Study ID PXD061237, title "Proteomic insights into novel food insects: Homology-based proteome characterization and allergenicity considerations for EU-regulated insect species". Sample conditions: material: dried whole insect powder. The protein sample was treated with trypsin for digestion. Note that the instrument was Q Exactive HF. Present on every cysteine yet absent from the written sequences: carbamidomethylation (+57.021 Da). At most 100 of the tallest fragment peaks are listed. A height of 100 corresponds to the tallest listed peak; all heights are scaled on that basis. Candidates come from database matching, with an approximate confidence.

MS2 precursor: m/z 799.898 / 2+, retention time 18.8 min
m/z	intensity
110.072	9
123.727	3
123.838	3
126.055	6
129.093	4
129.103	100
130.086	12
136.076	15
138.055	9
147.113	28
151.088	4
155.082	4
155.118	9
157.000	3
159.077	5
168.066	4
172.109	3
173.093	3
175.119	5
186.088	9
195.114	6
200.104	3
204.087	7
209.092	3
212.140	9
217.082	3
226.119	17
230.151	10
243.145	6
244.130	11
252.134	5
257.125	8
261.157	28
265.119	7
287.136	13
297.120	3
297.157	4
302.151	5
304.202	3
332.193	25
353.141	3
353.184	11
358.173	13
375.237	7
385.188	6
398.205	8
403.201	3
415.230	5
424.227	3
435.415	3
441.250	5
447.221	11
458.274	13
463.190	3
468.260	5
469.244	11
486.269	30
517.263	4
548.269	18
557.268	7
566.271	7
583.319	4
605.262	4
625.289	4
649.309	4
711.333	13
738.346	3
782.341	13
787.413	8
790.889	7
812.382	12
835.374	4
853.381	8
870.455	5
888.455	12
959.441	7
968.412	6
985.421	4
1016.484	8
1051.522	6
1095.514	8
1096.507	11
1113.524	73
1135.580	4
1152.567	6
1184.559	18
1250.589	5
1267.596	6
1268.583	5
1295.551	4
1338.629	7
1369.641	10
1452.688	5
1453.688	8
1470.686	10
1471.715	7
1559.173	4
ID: KTGQAPGFTYTDANK
Reliability: 99%
PTMs: none
Chemical formula: C70H107N19O24
Theoretical neutral mass: 1597.7736 Da
Precursor neutral mass: 1597.781 Da
Matched peaks: 129.103 (y(1)-H2O); 1113.524 (y(10)); 486.269 (b(5)); 261.157 (y(2)); 147.113 (y(1)); 332.193 (y(3)); 548.269 (y(5)); 1184.559 (y(11)); 226.119 (internal APG); 136.076 (immonium Y); 358.173 (internal TGQA); 458.274 (a(5)); 711.333 (y(6)); 287.136 (internal TGQ); 812.382 (y(7)); 888.455 (b(9)); 130.086 (y(1)-NH3); 447.221 (y(4)); 1096.507 (y(10)-NH3); 244.130 (y(2)-NH3); 469.244 (b(5)-NH3); 1470.686 (y(14)); 230.151 (b(2)); 1369.641 (y(13)); 212.140 (b(2)-H2O); 186.088 (internal GQ); 1095.514 (y(10)-H2O); 257.125 (internal GQA); 1453.688 (b(14) isotope); 787.413 (b(8)); 398.205 (b(4)-NH3); 1338.629 (b(13)); 265.119 (internal TY); 790.889 (precursor-H2O++); 959.441 (y(8)); 557.268 (y(10)++); 243.145 (y(2)-H2O); 1152.567 (b(11)); 1051.522 (b(10)); 1267.596 (b(12)); 468.260 (b(5)-H2O); 1452.688 (b(14)); 302.151 (internal PGF); 870.455 (b(9)-H2O); 415.230 (b(4)); 159.077 (internal TG); 297.157 (internal QAP); 155.082 (internal PG); 517.263 (b(10)-H2O++); 583.319 (b(6)); 200.104 (internal QA); 217.082 (internal TD); 403.201 (internal PGFT); 172.109 (internal QA-CO)